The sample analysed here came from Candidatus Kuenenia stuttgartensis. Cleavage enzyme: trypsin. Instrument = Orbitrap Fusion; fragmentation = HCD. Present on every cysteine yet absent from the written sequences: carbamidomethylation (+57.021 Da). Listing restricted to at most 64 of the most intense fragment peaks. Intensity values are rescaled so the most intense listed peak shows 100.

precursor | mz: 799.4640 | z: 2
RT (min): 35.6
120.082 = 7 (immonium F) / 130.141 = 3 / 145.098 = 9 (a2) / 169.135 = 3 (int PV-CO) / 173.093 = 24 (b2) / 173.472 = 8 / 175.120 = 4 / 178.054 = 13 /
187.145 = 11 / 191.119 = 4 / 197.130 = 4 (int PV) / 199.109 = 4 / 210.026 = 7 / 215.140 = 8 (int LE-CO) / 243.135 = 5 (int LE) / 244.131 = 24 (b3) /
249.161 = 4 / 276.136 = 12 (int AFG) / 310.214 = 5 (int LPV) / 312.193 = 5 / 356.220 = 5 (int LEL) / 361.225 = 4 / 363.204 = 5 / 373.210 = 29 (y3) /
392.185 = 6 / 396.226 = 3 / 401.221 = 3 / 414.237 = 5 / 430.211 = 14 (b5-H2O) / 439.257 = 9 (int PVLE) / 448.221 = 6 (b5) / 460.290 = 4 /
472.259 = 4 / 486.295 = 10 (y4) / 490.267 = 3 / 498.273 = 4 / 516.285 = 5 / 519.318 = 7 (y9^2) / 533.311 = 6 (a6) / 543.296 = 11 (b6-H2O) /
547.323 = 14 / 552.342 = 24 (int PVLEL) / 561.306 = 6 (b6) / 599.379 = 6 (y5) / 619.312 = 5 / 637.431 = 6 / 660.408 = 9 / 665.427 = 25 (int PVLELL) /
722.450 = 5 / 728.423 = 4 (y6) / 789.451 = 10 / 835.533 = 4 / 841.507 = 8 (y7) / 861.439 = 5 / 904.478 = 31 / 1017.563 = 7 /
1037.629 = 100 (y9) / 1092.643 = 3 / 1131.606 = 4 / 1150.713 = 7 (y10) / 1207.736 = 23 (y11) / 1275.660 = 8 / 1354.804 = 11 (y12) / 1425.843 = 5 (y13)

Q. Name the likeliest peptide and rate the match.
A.
1) TAAFGLPVLELLPEK [0.99]

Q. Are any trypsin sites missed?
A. Zero.

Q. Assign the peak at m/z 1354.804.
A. m/z 1354.804 = y12; the last 12 residues (FGLPVLELLPEK), charge 1+.